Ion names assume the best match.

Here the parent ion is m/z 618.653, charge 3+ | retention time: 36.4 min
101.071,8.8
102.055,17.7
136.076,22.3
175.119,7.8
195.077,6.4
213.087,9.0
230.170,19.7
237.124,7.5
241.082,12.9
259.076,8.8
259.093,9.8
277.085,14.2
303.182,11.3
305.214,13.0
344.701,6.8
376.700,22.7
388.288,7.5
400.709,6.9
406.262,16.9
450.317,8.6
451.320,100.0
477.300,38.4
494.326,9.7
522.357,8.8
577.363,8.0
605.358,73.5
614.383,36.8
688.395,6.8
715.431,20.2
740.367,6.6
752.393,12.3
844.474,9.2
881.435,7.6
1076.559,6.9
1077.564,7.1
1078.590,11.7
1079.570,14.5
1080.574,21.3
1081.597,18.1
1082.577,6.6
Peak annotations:
y1+	451.320
y2+	614.383
y3+	715.431
y4+	844.474
b1+	406.262
b2+	477.300
b3+	605.358
b4+	752.393
b5+	881.435
b4-CH4SO+	688.395
a3+	577.363
int(EE-H2O)	241.082
int(M(+15.99)E-H2O)	259.076
int(EE)	259.093
int(M(+15.99)E)	277.085
imm(Q)	101.071
imm(E)	102.055
imm(Y)	136.076
intact tag	305.214
Possible sequences: {"(+304.21)-TAQM(+15.99)EEETYK(+304.21)": "confident"}
Calculated mass: 1852.9374 Da | Matched intensity: 66% | Backbone bonds with an ion: 9 of 9 | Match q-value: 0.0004 | Precursor neutral mass: 1852.937 Da | Residues whose order the peaks leave open: none

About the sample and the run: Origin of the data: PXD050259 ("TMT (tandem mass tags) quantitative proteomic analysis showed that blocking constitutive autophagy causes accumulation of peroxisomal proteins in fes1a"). The sample comes from Arabidopsis thaliana. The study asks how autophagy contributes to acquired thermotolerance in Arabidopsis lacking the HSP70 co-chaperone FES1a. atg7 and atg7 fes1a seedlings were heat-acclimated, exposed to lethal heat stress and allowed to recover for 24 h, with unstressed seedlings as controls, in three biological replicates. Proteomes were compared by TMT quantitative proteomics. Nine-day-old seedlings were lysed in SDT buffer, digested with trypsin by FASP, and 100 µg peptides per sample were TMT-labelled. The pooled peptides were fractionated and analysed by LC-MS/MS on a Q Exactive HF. Sample details: material: seedlings; medium: MS solid medium. The peptides result from digestion with trypsin. Acquired on Q Exactive HF with HCD.